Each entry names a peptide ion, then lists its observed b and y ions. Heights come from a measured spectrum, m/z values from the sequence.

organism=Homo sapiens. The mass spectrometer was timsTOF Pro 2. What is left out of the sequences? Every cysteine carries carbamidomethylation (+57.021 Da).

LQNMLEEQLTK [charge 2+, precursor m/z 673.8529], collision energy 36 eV
1105.556,0.659 "y9"
991.513,0.235 "y8"
986.461,0.318 "b8"
860.472,0.797 "y7"
858.403,0.470 "b7"
747.388,1.000 "y6"
729.360,0.406 "b6"
618.346,0.217 "y5"
489.303,0.848 "y4"
487.233,0.383 "b4"
361.245,0.304 "y3"
356.193,0.558 "b3"
248.160,0.958 "y2"
242.150,0.590 "b2"

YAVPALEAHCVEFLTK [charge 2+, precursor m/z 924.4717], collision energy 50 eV
1514.767,0.245 "y13"
1346.677,0.350 "y11"
1233.593,0.322 "y10"
1104.551,0.895 "y9"
1033.514,0.503 "y8"
896.455,0.581 "y7"
736.424,0.587 "y6"
637.356,0.427 "y5"
615.350,0.713 "b6"
508.313,0.161 "y4"
502.266,0.070 "b5"
361.245,1.000 "y3"
235.108,0.797 "b2"

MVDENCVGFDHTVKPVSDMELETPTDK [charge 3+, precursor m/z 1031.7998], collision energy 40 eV
1474.143,0.641 "b26++"
1461.678,0.512 "y13"
1432.142,0.688 "y25++"
1317.580,0.841 "b23++"
1304.503,0.394 "b11"
1267.056,0.571 "b22++"
1173.070,0.659 "y21++"
1167.445,0.382 "b10"
1123.536,0.670 "y20++"
1063.498,0.635 "y9"
1021.491,0.806 "y18++"
1015.951,0.559 "b18++"
963.977,0.606 "y17++"
932.457,0.124 "y8"
905.349,0.488 "b8"
895.448,0.482 "y16++"
848.328,0.341 "b7"
844.924,0.547 "y15++"
803.415,0.212 "y7"
795.390,0.435 "y14++"
749.259,0.547 "b6"
731.343,0.529 "y13++"
703.279,0.459 "b12++"
690.330,0.376 "y6"
589.229,0.565 "b5"
561.288,0.406 "y5"
475.186,0.435 "b4"
460.240,0.888 "y4"
363.187,1.000 "y3"
231.116,0.588 "b2"

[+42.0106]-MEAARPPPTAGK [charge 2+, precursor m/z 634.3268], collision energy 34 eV
1121.541,0.507 "b11"
1094.595,0.507 "y11"
1064.519,0.602 "b10"
965.553,0.446 "y10"
894.516,1.000 "y9"
698.329,0.493 "b6"
667.377,0.250 "y7"
601.276,0.838 "b5"
374.138,0.966 "b3"

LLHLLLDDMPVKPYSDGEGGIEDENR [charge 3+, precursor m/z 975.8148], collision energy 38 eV
1281.605,0.411 "y23++"
1277.524,0.280 "y12"
1225.063,0.546 "y22++"
1132.585,0.280 "b21++"
1111.979,1.000 "y20++"
1076.043,0.526 "b20++"
1075.465,0.382 "y10"
1064.581,0.169 "b9"
1054.465,0.454 "y19++"
1019.022,0.430 "b18++"
996.952,0.372 "y18++"
933.540,0.300 "b8"
931.432,0.396 "y17++"
925.990,0.502 "b16++"
868.476,0.473 "b15++"
833.371,0.488 "y15++"
818.513,0.295 "b7"
769.324,0.396 "y14++"
703.487,0.319 "b6"
694.902,0.556 "b12++"
662.274,0.333 "y5"
630.855,0.377 "b11++"
590.402,0.159 "b5"
533.231,0.522 "y4"
477.318,0.623 "b4"
418.204,0.353 "y3"
364.234,0.696 "b3"

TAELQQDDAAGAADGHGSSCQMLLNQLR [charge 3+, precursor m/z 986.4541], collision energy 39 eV
1406.688,0.167 "y12"
1272.072,0.423 "y24++"
1208.042,0.763 "y23++"
1144.013,0.865 "y22++"
1043.464,0.346 "b10"
1028.986,1.000 "y20++"
957.949,0.865 "y18++"
901.390,0.705 "b8"
893.920,0.506 "y16++"
887.513,0.519 "y7"
858.401,0.641 "y15++"
800.888,0.321 "y14++"
756.473,0.974 "y6"
671.336,0.776 "b6"
643.389,0.449 "y5"
543.277,0.321 "b5"
530.305,0.346 "y4"
415.219,0.558 "b4"
302.135,0.776 "b3"

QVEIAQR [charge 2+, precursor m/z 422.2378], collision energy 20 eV
715.410,0.117 "y6"
669.357,0.058 "b6"
616.341,1.000 "y5"
541.298,0.092 "b5"
487.299,0.322 "y4"
470.261,0.127 "b4"
374.215,0.273 "y3"
357.177,0.090 "b3"
303.178,0.061 "y2"

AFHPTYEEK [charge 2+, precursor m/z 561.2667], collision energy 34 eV
1050.489,0.026 "y8"
975.421,0.134 "b8"
903.421,0.189 "y7"
846.378,0.054 "b7"
766.362,1.000 "y6"
717.336,0.084 "b6"
669.309,0.086 "y5"
568.261,0.417 "y4"
554.272,0.068 "b5"
453.224,0.191 "b4"
405.198,0.141 "y3"
356.172,0.211 "b3"
276.155,0.139 "y2"

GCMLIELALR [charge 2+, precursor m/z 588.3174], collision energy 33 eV
958.575,0.512 "y8"
827.535,0.489 "y7"
714.451,0.581 "y6"
704.311,0.308 "b6"
601.367,0.254 "y5"
472.324,1.000 "y4"
462.184,0.481 "b4"
349.100,0.396 "b3"
288.203,0.777 "y2"
218.059,0.577 "b2"

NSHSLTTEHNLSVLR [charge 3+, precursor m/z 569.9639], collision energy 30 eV
1369.743,0.193 "y12"
1068.580,0.094 "y9"
967.532,0.395 "y8"
870.395,0.558 "b8"
838.489,0.412 "y7"
753.905,0.755 "y13++"
741.353,0.227 "b7"
701.430,1.000 "y6"
685.375,0.459 "y12++"
641.859,0.421 "y11++"
640.305,0.489 "b6"
617.794,0.717 "b11++"
587.388,0.597 "y5"
585.317,0.331 "y10++"
561.252,0.738 "b10++"
539.257,0.747 "b5"
534.793,0.820 "y9++"
474.303,0.489 "y4"
426.173,0.888 "b4"
419.748,0.601 "y7++"
387.271,0.416 "y3"
339.141,0.249 "b3"

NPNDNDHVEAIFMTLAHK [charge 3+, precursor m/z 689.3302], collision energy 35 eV
1219.534,0.474 "b11"
1160.613,0.451 "y10"
1035.413,0.394 "b9"
976.470,0.600 "y17++"
960.534,0.400 "y8"
927.944,0.560 "y16++"
906.370,0.514 "b8"
891.909,0.600 "b16++"
870.922,0.691 "y15++"
847.449,0.857 "y7"
807.302,0.371 "b7"
700.381,0.651 "y6"
670.243,0.377 "b6"
569.341,0.668 "y5"
553.729,0.703 "b10++"
516.289,0.812 "y9++"
468.293,0.531 "y4"
424.228,0.892 "y7++"
404.154,1.000 "b7++"
355.209,0.628 "y3"
284.172,0.760 "y2"

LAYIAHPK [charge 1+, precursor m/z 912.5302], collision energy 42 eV
728.409,0.460 "y6"
669.372,0.813 "b6"
532.313,0.611 "b5"
461.276,0.640 "b4"
452.262,0.727 "y4"
348.192,1.000 "b3"

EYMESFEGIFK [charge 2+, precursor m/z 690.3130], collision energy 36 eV
1087.513,0.776 "y9"
956.472,0.496 "y8"
827.430,0.544 "y7"
740.398,0.680 "y6"
593.329,0.728 "y5"
464.287,0.584 "y4"
294.181,1.000 "y2"
293.113,0.784 "b2"

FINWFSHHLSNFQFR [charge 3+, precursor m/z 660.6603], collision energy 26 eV
1048.532,0.307 "y8"
916.953,0.845 "y14++"
911.473,0.251 "y7"
860.411,0.546 "y13++"
803.389,1.000 "y12++"
798.389,0.570 "y6"
711.357,0.566 "y5"
710.349,0.494 "y11++"
708.350,0.175 "b5"
636.815,0.378 "y10++"
635.312,0.418 "b10++"
593.299,0.542 "y9++"
591.796,0.677 "b9++"
535.254,0.618 "b8++"